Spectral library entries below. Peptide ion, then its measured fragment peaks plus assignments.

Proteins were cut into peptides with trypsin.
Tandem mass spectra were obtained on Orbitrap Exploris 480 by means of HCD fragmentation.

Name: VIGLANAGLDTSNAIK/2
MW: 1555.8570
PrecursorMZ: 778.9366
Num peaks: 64
102.055 12
110.071 15
120.081 21
129.102 21 y1-H2O
136.075 13
143.118 12
147.113 20 y1
159.091 11
171.112 17
175.119 24
185.165 69 a2
201.123 50
213.160 39 b2
214.118 12
223.154 12
229.118 47
233.131 52
242.149 14 internal GLA
261.127 52
270.181 61 b3
271.138 26
272.174 18
296.195 11
310.174 12
341.216 14
355.276 23
359.201 12
360.196 47
383.263 15 b4
622.332 11
629.305 15
633.348 14 y6
748.386 29 y7
844.432 30 y8-NH3
845.433 39
861.461 19 y8
908.432 37
909.431 78
910.436 100
918.488 94 y9
925.511 78
989.522 55 y10
1008.532 13 b11-NH3
1040.522 12
1056.498 11
1057.496 19
1068.583 16
1086.539 11 y11-NH3
1097.560 39
1103.571 62 y11
1114.535 12
1157.594 13 y12-NH3
1163.556 12
1164.558 13
1174.609 74 y12
1198.609 72
1199.582 15
1227.559 11
1228.574 31
1229.555 15
1274.579 16
1297.678 44 b14
1327.636 15
1344.704 53 y14
Confidence: 0.99

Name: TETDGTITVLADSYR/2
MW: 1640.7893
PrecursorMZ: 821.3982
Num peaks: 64
129.102 8
147.113 8
175.119 9 y1
185.091 7
203.102 32 a2
217.083 5 internal TD
228.133 11
231.097 46 b2
246.182 5
249.092 5
272.171 6
274.104 5 internal TDG
329.184 6
332.146 9 b3
357.139 8
375.150 6 internal TDGT
388.256 6
409.208 10
425.212 16 y3
447.172 7 b4
470.226 6
486.186 5 b5-H2O
517.301 6
540.240 12 y4
569.214 12
587.228 14 b6-H2O
595.309 7
605.242 6 b6
611.277 29 y5
630.386 6
682.298 7
700.313 10 b7-H2O
707.367 6
724.362 50 y6
755.376 5
757.419 17
801.374 5
803.413 5
812.405 11
823.429 30 y7
843.473 8
844.493 8
882.429 5
924.477 100 y8
1006.555 6
1007.559 9
1037.562 48 y9
1095.604 6
1096.597 13
1097.605 15
1098.594 10
1108.604 6
1138.607 16 y10
1145.612 4
1164.625 11
1165.630 23
1166.613 8
1195.636 29 y11
1196.654 21
1202.617 6
1310.661 23 y12
1312.679 6
1411.710 28 y13
1538.745 6
Confidence: 0.99

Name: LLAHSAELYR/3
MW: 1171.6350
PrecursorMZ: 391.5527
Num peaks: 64
101.071 9
102.055 5 imm. E
110.071 44 imm. H
120.081 14
129.102 22
130.086 8
136.076 23 imm. Y
145.097 24
147.113 20
149.023 100
157.133 13
166.061 22
167.034 26
173.092 8
175.120 19 y1
181.109 7
183.149 8
185.129 5
185.165 24
199.181 20 a2
207.114 5
209.104 23
213.161 5
217.081 5
225.098 5
226.156 11
228.112 6
244.166 46
245.077 11
272.172 5
273.135 20
284.103 18
288.203 8
301.130 56
322.187 7 internal LAH
338.183 8 y2
360.188 16
382.223 5
425.264 6
429.216 6 y7-H2O²⁺
438.222 21 y7²⁺
451.266 7 y3
464.735 6 y8-H2O²⁺
473.740 11 y8²⁺
480.267 15
507.291 8
521.279 5 y9-H2O²⁺
530.285 9 y9²⁺
540.289 7
571.322 8
574.352 37
580.311 10 y4
641.337 16
646.319 7
651.346 13 y5
652.359 5
688.378 9
716.373 17
738.379 47 y6
754.425 7
790.497 7
829.460 5
875.436 5 y7
904.537 18
Confidence: 0.99

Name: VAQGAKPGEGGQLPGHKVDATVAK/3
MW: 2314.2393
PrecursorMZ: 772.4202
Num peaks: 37
101.071 39 imm. Q
110.753 12
113.364 11
129.102 64 y1-H2O
130.086 17 y1-NH3
143.118 17 a2
147.113 36 y1
156.409 12
171.112 27 b2
172.250 13
200.103 13 internal AQ
200.138 15 y2-H2O
213.805 13
218.148 37 y2
299.171 34 b3
306.074 13
356.187 15 b4
427.227 44 b5
471.797 17
489.303 22 y5
526.773 15
555.321 14 b6
561.816 69 y11²⁺
708.371 67
754.329 15
831.488 23 y8
832.458 13 y17²⁺
880.776 16
880.970 100 y18²⁺
945.001 24 y19²⁺
945.527 24
1049.526 18
1080.534 32 b12
1085.569 35
1122.631 79 y11
1123.618 56
1193.629 37 b13
Confidence: 0.99

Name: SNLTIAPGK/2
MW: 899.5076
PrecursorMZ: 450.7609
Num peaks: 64
105.066 1
115.050 8
127.087 6 internal PG-CO
129.102 6 y1-H2O
130.086 2 y1-NH3
141.102 2 internal AP-CO
147.113 9 y1
155.081 2 internal PG
157.061 14
157.133 5 internal IA-CO
167.045 5
169.097 3 internal AP
173.093 1
174.087 9 a2
175.120 3
184.072 2 b2-H2O
185.056 15 b2-NH3
185.129 3 internal IA
186.124 1 y2-H2O
187.144 5 internal LT-CO
199.180 4
200.138 6 internal NL-CO
202.082 100 b2
204.134 8 y2
215.138 7 internal LT
228.135 2 internal NL
244.130 2
270.144 11
283.176 6 y3-H2O
284.162 3 y3-NH3
286.176 2 internal TIA
287.174 2 a3
297.157 2 b3-H2O
298.139 5 b3-NH3
301.187 100 y3
310.212 3 internal LTI-H2O
315.166 10 b3
328.221 2 internal LTI
353.184 4
354.213 3 y4-H2O
358.203 4
371.192 10
372.224 35 y4
381.176 10
398.200 6 b4-H2O
399.187 11 b4-NH3
416.212 4 b4
460.253 2
466.268 2
485.307 29 y5
494.263 2
511.287 2 b5-H2O
547.299 2
573.311 2
573.805 3
586.355 45 y6
603.317 2
618.349 1
674.370 6
681.435 2 y7-H2O
699.439 29 y7
699.595 2
715.407 4
824.452 2
Confidence: 0.99